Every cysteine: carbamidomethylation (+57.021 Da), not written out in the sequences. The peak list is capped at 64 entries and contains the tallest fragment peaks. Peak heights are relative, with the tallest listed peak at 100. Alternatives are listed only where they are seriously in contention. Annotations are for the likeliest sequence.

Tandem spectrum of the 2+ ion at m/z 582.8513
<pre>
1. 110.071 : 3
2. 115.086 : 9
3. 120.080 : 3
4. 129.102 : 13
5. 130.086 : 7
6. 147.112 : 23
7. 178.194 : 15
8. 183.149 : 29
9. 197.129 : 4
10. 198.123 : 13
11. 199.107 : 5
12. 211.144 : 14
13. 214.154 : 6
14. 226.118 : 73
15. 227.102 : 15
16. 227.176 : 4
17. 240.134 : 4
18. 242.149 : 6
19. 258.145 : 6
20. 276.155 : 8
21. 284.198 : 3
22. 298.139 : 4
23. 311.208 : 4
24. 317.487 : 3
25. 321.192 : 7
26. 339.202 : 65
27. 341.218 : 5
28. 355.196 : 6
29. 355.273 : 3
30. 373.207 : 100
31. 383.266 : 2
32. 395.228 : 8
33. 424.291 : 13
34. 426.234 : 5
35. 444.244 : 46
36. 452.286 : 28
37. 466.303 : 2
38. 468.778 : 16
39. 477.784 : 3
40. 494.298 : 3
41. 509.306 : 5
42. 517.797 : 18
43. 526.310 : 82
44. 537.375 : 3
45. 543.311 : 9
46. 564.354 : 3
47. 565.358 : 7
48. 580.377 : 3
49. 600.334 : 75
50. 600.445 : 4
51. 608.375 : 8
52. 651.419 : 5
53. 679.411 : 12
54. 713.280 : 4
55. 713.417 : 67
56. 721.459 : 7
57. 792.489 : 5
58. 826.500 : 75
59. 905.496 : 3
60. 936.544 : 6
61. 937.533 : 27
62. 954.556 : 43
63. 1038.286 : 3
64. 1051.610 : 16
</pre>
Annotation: 147.112 -> y1, 826.500 -> y7, 226.118 -> b2, 339.202 -> b3, 129.102 -> y1-18, 130.086 -> y1-17, 321.192 -> b3-18, 198.123 -> a2, 311.208 -> a3, 452.286 -> int. QPLL
Candidates:
1. QPLEVQPLLK (80%)
Neutral mass: 1163.688 Da

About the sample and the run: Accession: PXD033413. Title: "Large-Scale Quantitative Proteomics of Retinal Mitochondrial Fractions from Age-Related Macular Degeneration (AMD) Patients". Sample from Homo sapiens. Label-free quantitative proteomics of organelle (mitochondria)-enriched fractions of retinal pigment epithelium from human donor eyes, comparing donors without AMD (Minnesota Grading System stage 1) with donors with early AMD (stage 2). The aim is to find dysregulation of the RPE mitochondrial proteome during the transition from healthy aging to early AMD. Sample conditions: material: retinal pigment epithelium, organelle-enriched fraction; clinical group: early AMD (Minnesota Grading System stage 2). Enzyme: trypsin. The spectra were recorded on Orbitrap Fusion Lumos.